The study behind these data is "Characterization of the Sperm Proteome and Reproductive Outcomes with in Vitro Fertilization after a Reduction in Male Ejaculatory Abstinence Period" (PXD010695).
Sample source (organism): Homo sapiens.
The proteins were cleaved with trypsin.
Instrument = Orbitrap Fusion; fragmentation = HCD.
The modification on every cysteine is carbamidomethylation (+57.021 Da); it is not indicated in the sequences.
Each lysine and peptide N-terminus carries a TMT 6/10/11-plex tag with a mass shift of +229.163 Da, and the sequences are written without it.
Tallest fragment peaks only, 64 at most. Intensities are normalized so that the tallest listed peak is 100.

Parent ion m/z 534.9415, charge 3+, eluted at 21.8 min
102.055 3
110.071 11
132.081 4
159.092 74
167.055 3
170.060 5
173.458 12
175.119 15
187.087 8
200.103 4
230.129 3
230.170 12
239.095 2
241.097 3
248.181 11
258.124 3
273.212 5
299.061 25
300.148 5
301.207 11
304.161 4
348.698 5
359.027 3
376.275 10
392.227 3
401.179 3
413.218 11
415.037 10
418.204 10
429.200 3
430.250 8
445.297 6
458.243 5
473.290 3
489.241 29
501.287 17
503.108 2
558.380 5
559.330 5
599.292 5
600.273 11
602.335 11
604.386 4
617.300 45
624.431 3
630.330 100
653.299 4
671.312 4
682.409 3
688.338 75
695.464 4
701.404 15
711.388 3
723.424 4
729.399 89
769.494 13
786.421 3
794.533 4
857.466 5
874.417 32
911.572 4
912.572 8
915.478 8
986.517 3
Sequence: AEAEVWAQANER (confidence 0.99)
Modifications: only the fixed ones
Elemental formula: C66[13C]4H108N19[15N]O23
Monoisotopic mass: 1601.8001 Da
Error: +1.6 ppm
Matched intensity: 75%
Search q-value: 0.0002
Source protein: Uncharacterized protein C6orf163 (C6orf163, Q5TEZ5)
Organism: Homo sapiens
Order taken from the database: none
Peak annotations: {"immonium E": 102.055, "immonium W": 159.092, "y1+": 175.119, "internal-AQ": 200.103, "internal-WA-CO": 230.129, "whole tag": 230.170, "internal-WA": 258.124, "a1+": 273.212, "y5-H2O++": 300.148, "b1+": 301.207, "y2+": 304.161, "y3-NH3+": 401.179, "y3+": 418.204, "y7-NH3++": 429.200, "b2+": 430.250, "a3+": 473.290, "y4+": 489.241, "b3+": 501.287, "y5-H2O+": 599.292, "y5-NH3+": 600.273, "a4+": 602.335, "y5+": 617.300, "b4+": 630.330, "y6-NH3+": 671.312, "y6+": 688.338, "a5+": 701.404, "b5-H2O+": 711.388, "b5+": 729.399, "y7+": 874.417, "b6+": 915.478, "b7+": 986.517}
Another precursor seems to contribute: APIIAVTR (2+, m/z 535.35): b4+ 624.431, b5+ 695.464, y7+ 769.494, b6+ 794.533